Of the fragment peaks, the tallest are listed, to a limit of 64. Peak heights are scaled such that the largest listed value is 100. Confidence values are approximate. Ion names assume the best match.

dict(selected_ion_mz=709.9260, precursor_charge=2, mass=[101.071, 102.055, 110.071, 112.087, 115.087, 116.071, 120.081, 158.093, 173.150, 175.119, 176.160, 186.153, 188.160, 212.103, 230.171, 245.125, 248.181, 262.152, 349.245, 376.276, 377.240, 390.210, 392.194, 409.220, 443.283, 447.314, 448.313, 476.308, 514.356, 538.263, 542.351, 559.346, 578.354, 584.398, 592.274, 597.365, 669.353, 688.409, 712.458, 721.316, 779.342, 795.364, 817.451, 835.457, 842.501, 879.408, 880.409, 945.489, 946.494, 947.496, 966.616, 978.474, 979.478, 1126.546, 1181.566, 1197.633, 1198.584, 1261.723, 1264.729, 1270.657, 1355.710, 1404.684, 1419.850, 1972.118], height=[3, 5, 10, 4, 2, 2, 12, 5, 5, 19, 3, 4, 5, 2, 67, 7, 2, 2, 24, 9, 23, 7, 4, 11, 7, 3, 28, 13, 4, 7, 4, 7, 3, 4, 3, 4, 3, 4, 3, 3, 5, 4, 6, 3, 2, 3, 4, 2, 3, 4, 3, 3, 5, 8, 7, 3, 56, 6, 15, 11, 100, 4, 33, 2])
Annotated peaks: 376.276 = y1 +K(tmt); 447.314 = y2 +A; 578.354 = y3 +M; 835.457 = y5 +QE; 584.398 = b3 +(ac)-ALK(tmt); 712.458 = b4 +Q; 817.451 = y5-H2O; 101.071 = immonium Q; 102.055 = immonium E; 230.171 = intact tag
Putative peptide: (ac)-ALK(tmt)QEMAK(tmt)
Confidence in the match: 0.90
PTMs: acetylation on the N-terminus, a TMT 6/10/11-plex tag on K3 and a TMT 6/10/11-plex tag on K8; Chemical formula: C57[13C]8H113N13[15N]2O17S; Theoretical neutral mass: 1417.8369 Da; Share of listed intensity explained: 17%; From protein: Ethylmalonyl-CoA decarboxylase (ECHDC1, Q9NTX5); Position in protein: 2-9; Organism: Homo sapiens; Precursor neutral mass: 1417.837 Da

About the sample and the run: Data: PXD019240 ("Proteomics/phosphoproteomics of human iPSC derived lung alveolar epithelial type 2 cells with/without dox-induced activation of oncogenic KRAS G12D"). This sample is of Homo sapiens origin. Recorded for this sample: strain: iPSC line with NKX2-1 GFP and SFTPC tdTomato reporters; material: iPSC-derived alveolar epithelial type 2 cells; genotype: doxycycline-inducible KRAS G12D in AAVS1; extract: whole proteome; tmt mix: doxycycline vs vehicle. Protease used: trypsin. Measured on Q Exactive HF-X. Fragment m/z values are singly charged equivalents where a charge could be assigned, and as recorded otherwise.